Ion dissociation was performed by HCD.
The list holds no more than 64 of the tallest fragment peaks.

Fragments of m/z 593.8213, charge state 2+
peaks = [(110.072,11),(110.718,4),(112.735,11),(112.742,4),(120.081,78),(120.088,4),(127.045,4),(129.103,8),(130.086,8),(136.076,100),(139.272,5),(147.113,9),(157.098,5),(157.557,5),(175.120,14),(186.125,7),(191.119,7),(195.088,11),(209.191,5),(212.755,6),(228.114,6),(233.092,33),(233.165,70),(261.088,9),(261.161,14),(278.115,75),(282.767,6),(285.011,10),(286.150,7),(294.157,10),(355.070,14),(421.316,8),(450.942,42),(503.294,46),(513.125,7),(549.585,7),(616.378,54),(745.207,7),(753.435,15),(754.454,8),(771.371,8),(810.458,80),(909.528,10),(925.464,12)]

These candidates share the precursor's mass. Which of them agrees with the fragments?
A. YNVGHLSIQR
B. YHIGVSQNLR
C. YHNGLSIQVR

A, namely YNVGHLSIQR. Looking at matched b and y ions, we get 8 for A, 1 for B and 1 for C.

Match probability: 0.99
Annotation:
- 110.072: imm H
- 129.103: int. VG-CO
- 136.076: imm Y
- 157.098: int. VG
- 175.120: y1
- 195.088: int. GH
- 261.088: b2-NH3
- 278.115: b2
- 286.150: y2-NH3
- 294.157: int. VGH
- 503.294: y4
- 616.378: y5
- 753.435: y6
- 771.371: b7
- 810.458: y7
- 909.528: y8